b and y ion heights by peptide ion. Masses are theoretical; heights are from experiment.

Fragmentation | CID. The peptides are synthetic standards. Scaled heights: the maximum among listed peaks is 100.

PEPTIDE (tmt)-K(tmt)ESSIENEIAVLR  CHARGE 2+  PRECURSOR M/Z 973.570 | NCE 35
1) 288.203 1 "y2"
2) 387.271 4 "y3"
3) 458.309 5 "y4"
4) 566.834 11 "b6++"
5) 571.393 26 "y5"
6) 572.322 5 "y10++"
7) 587.428 23 "b1"
8) 615.838 3 "y11++"
9) 623.856 16 "b7++"
10) 680.359 1 "y12++"
11) 688.377 95 "b8++"
12) 700.435 5 "y6"
13) 716.471 26 "b2"
14) 744.919 60 "b9++"
15) 780.438 100 "b10++"
16) 803.503 6 "b3"
17) 814.478 38 "y7"
18) 829.972 18 "b11++"
19) 886.514 19 "b12++"
20) 890.535 7 "b4"
21) 943.521 25 "y8"
22) 1003.619 10 "b5"
23) 1056.605 8 "y9"
24) 1132.661 31 "b6"
25) 1143.637 14 "y10"
26) 1230.669 39 "y11"
27) 1246.704 9 "b7"
28) 1359.711 30 "y12"
29) 1375.747 29 "b8"
30) 1488.831 9 "b9"
31) 1559.868 10 "b10"
32) 1658.937 12 "b11"
33) 1772.021 22 "b12"

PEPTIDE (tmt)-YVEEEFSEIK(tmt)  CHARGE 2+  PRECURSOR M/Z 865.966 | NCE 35
1) 376.276 97 "y1"
2) 393.234 84 "b1"
3) 489.360 93 "y2"
4) 491.276 4 "y6++"
5) 492.302 61 "b2"
6) 618.402 31 "y3"
7) 620.319 6 "y8++"
8) 621.345 93 "b3"
9) 705.434 72 "y4"
10) 750.387 86 "b4"
11) 879.430 84 "b5"
12) 981.545 72 "y6"
13) 1026.498 61 "b6"
14) 1110.588 75 "y7"
15) 1113.530 30 "b7"
16) 1239.631 84 "y8"
17) 1242.573 100 "b8"
18) 1338.699 88 "y9"
19) 1355.657 67 "b9"

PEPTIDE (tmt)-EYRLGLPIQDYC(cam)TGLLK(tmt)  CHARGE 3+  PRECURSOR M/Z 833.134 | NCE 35
1) 339.692 2 "b3++"
2) 359.213 7 "b1"
3) 376.276 26 "y1"
4) 396.234 1 "b4++"
5) 424.745 3 "b5++"
6) 481.287 7 "b6++"
7) 489.360 30 "y2"
8) 522.276 2 "b2"
9) 529.813 9 "b7++"
10) 542.307 2 "y7++"
11) 586.355 11 "b8++"
12) 602.444 11 "y3"
13) 650.385 24 "b9++"
14) 659.465 48 "y4"
15) 663.850 5 "y9++"
16) 678.377 3 "b3"
17) 707.898 100 "b10++"
18) 720.392 3 "y10++"
19) 760.513 32 "y5"
20) 768.918 8 "y11++"
21) 789.430 29 "b11++"
22) 791.461 3 "b4"
23) 848.483 3 "b5"
24) 853.971 1 "y13++"
25) 869.445 20 "b12++"
26) 919.969 6 "b13++"
27) 920.544 32 "y6"
28) 948.480 20 "b14++"
29) 961.567 19 "b6"
30) 988.564 2 "y15++"
31) 1005.022 32 "b15++"
32) 1061.564 14 "b16++"
33) 1070.095 20 "y16++"
34) 1083.607 46 "y7"
35) 1171.704 64 "b8"
36) 1198.634 10 "y8"
37) 1299.762 3 "b9"
38) 1326.693 4 "y9"
39) 1414.789 6 "b10"
40) 1536.829 2 "y11"
41) 1577.853 2 "b11"

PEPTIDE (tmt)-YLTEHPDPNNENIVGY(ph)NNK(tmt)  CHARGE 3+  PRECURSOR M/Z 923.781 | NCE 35
1) 376.276 16 "y1"
2) 393.234 6 "b1"
3) 437.237 7 "b5++"
4) 485.763 1 "b6++"
5) 490.319 6 "y2"
6) 502.244 3 "y6++"
7) 506.318 5 "b2"
8) 543.277 57 "b7++"
9) 558.786 2 "y7++"
10) 591.803 3 "b8++"
11) 604.362 14 "y3"
12) 607.365 6 "b3"
13) 648.825 11 "b9++"
14) 680.329 2 "y9++"
15) 705.846 19 "b10++"
16) 736.408 37 "b4"
17) 737.350 11 "y10++"
18) 770.367 31 "b11++"
19) 794.372 5 "y11++"
20) 827.389 43 "b12++"
21) 842.898 87 "y12++"
22) 847.391 15 "y4"
23) 873.467 82 "b5"
24) 883.931 74 "b13++"
25) 900.412 11 "y13++"
26) 904.413 95 "y5"
27) 933.465 15 "b14++"
28) 948.938 34 "y14++"
29) 961.976 12 "b15++"
30) 970.520 3 "b6"
31) 1003.481 77 "y6"
32) 1017.468 7 "y15++"
33) 1083.491 8 "b16++"
34) 1085.547 100 "b7"
35) 1116.565 18 "y7"
36) 1132.513 8 "y17++"
37) 1140.512 7 "b17++"
38) 1189.055 3 "y18++"
39) 1197.534 8 "b18++"
40) 1230.608 17 "y8"
41) 1296.642 4 "b9"
42) 1359.651 3 "y9"
43) 1410.685 2 "b10"
44) 1473.694 4 "y10"
45) 1587.737 2 "y11"
46) 1684.789 9 "y12"
47) 1766.855 1 "b13"

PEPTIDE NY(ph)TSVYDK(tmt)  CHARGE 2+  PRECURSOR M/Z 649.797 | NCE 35
1) 358.080 66 "b2"
2) 376.276 100 "y1"
3) 377.221 18 "y4++"
4) 420.737 3 "y5++"
5) 459.128 29 "b3"
6) 471.261 6 "y6++"
7) 491.303 83 "y2"
8) 546.160 19 "b4"
9) 592.776 28 "y7++"
10) 654.366 26 "y3"
11) 753.434 34 "y4"
12) 808.291 29 "b6"
13) 840.466 64 "y5"
14) 923.318 31 "b7"
15) 941.514 74 "y6"
16) 1184.544 1 "y7"